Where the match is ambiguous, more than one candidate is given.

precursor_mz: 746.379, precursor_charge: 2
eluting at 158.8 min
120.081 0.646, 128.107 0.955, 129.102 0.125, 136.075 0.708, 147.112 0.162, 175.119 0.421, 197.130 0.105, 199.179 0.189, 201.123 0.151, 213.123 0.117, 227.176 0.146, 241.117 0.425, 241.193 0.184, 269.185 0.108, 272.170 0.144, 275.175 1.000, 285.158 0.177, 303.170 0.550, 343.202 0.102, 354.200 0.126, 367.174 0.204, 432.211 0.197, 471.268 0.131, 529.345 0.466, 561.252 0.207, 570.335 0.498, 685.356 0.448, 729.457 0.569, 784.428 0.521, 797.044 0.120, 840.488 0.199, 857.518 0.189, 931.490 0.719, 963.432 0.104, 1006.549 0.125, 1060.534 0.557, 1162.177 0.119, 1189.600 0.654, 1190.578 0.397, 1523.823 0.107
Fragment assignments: y1 +R = 175.12, y2 +P = 272.17, y3 +A = 343.20, y4 +Q = 471.27, y5 +V = 570.34, y6 +D = 685.36, y7 +V = 784.43, y8 +F = 931.49, y9 +E = 1060.53, b2 +[Acetyl]-IF = 303.17, b3 +E = 432.21, b4 +E = 561.25, b2-H2O = 285.16, a1 = 128.11, a2 = 275.18, F immonium = 120.08
Shortlist:
1. [Acetyl]-IFEEFVDVQAPR [80%]
Observed mass: 1490.743 Da

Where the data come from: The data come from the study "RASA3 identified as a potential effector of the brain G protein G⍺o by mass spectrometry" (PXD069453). The sample derives from Mus musculus. Sample details: material: whole brain lysate immunoprecipitate; treatment: anti-Gαo IP, GDP; dose: 100 µM nucleotide; extract: gel plug in-gel tryptic digest. Proteins were digested with trypsin. How were the spectra acquired? On Q Exactive Plus, using HCD.